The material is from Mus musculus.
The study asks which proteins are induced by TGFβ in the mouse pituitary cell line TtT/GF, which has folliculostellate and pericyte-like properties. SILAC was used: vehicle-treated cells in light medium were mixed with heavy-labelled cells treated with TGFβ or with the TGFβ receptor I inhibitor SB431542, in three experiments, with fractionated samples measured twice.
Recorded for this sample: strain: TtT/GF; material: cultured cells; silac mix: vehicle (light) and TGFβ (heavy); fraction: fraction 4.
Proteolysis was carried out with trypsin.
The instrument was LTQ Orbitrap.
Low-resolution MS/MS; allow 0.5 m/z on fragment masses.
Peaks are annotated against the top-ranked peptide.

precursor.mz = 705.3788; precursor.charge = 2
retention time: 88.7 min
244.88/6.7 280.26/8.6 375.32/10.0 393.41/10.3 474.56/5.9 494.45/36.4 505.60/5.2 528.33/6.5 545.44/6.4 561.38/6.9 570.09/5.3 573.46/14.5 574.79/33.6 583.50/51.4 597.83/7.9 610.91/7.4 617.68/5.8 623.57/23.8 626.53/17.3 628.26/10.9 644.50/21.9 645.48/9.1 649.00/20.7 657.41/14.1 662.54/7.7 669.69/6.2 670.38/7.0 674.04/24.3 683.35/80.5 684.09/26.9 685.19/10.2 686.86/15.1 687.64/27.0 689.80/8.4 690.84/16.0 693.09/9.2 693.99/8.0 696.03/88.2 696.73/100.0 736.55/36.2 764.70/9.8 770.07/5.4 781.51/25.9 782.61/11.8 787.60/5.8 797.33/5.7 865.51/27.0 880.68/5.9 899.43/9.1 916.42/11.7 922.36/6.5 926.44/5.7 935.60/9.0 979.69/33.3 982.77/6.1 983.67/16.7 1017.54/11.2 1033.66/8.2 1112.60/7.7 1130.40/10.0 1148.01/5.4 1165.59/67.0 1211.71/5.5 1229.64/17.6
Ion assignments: 280.26 y2, 393.41 y3, 494.45 y4, 623.57 y5, 736.55 y6, 865.51 y7, 979.69 y8, 1165.59 y9, 583.50 y9 2+, 649.00 y10 2+, 545.44 b4, 787.60 b6, 916.42 b7, 1017.54 b8, 1130.40 b9, 1229.64 b10, 375.32 y3-H2O, 528.33 b4-NH3, 657.41 b5-NH3, 899.43 b7-NH3, 1112.60 b9-H2O, 1211.71 b10-H2O, 696.73 p-H2O 2+
Suggested sequence: IMWNELETLVR(+6)
Conf.: very high, 99%
Calculated monoisotopic mass: 1408.7480 Da; Precursor error: -3.5 ppm; Explained intensity: 46%; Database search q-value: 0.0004; Organism: Mus musculus; Observed mass: 1408.743 Da; Residues the ladder does not order: none